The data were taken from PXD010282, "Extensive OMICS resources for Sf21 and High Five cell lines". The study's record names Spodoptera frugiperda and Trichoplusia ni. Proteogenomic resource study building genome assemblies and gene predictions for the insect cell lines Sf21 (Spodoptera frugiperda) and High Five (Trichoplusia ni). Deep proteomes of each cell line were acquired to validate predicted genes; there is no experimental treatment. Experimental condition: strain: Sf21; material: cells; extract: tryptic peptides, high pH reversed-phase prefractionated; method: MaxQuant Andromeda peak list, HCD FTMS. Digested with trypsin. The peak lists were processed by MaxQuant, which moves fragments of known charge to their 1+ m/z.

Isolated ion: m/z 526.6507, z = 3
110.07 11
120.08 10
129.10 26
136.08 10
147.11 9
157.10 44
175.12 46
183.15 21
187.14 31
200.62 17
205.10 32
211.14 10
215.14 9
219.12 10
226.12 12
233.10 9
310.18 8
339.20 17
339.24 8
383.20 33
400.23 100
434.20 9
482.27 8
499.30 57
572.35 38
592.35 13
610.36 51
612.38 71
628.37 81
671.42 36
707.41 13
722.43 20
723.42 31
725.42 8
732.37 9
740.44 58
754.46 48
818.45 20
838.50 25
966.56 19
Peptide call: KPITTSPIQIVPQR
ID confidence: 99%
Also possible: nothing close
PTMs: none
Chemical formula: C71H124N20O20
Precursor mass error: +0.1 ppm
Backbone bonds with an ion: 8 of 13
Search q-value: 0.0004
Annotated peaks: y1+ 175.12 | PI-CO internal 183.15 | IT-CO internal 187.14 | y3++ 200.62 | PI internal 211.14 | IT internal 215.14 | PQ internal 226.12 | PIQ internal 339.20 | b3+ 339.24 | y3-NH3+ 383.20 | y3+ 400.23 | y4+ 499.30 | b6-H2O+ 610.36 | y5+ 612.38 | b6+ 628.37 | b7-H2O+ 707.41 | y6-NH3+ 723.42 | b7+ 725.42 | y6+ 740.44 | b8+ 838.50 | b9+ 966.56